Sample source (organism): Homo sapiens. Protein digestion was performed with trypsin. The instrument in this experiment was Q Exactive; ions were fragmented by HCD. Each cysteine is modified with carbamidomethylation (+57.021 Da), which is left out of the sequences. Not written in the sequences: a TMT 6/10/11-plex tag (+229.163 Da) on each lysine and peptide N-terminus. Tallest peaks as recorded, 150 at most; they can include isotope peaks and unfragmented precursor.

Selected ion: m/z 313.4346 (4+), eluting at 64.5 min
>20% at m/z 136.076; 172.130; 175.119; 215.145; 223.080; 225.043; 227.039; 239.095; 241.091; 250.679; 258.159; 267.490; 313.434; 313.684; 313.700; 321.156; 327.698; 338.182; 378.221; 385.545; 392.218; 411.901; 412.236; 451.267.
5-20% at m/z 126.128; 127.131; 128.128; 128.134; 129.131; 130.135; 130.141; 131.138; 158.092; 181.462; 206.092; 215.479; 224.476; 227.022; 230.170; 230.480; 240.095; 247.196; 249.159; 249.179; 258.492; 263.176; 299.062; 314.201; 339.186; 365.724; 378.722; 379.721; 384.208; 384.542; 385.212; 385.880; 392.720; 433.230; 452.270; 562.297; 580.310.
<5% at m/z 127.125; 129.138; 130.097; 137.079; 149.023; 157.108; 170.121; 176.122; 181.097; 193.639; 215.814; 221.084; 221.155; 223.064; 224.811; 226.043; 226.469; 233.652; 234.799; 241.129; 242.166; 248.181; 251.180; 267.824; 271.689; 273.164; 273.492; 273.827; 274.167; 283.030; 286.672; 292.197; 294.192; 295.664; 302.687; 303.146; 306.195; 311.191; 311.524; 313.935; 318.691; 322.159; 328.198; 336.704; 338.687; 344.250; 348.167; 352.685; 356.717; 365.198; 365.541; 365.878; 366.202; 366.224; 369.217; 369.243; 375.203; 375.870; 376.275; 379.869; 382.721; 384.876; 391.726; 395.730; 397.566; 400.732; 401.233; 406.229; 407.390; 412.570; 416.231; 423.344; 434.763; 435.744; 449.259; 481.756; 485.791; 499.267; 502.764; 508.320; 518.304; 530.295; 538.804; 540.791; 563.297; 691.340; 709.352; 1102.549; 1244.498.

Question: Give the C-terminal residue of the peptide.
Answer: Arginine [R].

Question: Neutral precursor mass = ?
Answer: Taking the proton mass 1.00728 off the m/z and then multiplying by 4 gives 1249.709 Da.

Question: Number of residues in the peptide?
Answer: Its length is 7 residues.

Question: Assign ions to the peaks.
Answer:
| m/z | ion |
|---|---|
| 175.119 | y1+ |
| 338.182 | y2+ |
| 451.267 | y3+ |
| 580.310 | y4+ |
| 709.352 | y5+ |
| 433.230 | y6++ |
| 193.639 | b1++ |
| 271.689 | b2++ |
| 181.462 | b2+++ |
| 224.476 | b3+++ |
| 400.732 | b4++ |
| 267.490 | b4+++ |
| 538.804 | b6++ |
| 157.108 | y1-H2O+ |
| 158.092 | y1-NH3+ |
| 321.156 | y2-NH3+ |
| 562.297 | y4-H2O+ |
| 691.340 | y5-H2O+ |
| 263.176 | b2-NH3++ |
| 327.698 | b3-NH3++ |
| 391.726 | b4-H2O++ |
| 392.218 | b4-NH3++ |
| 530.295 | b6-NH3++ |
| 313.434 | prec++++ |
| 136.076 | imm(Y) |
| 230.170 | tag ion |
| 126.128 | reporter |
| 127.125 | reporter |
| 127.131 | reporter |
| 128.128 | reporter |
| 128.134 | reporter |
| 129.131 | reporter |
| 129.138 | reporter |
| 130.135 | reporter |
| 130.141 | reporter |
| 131.138 | reporter |
| 137.079 | imm(Y) iso1 |
| 176.122 | y1+ iso1 |
| 224.811 | b3+++ iso1 |
| 267.824 | b4+++ iso1 |
| 313.684 | prec++++ iso1 |
| 313.935 | prec++++ iso2 |
| 322.159 | y2-NH3+ iso1 |
| 328.198 | b3-NH3++ iso1 |
| 339.186 | y2+ iso1 |
| 392.720 | b4-NH3++ iso1 |
| 452.270 | y3+ iso1 |
| 563.297 | y4-H2O+ iso1 |

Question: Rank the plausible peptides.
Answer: RREELYR
Confidence: very strong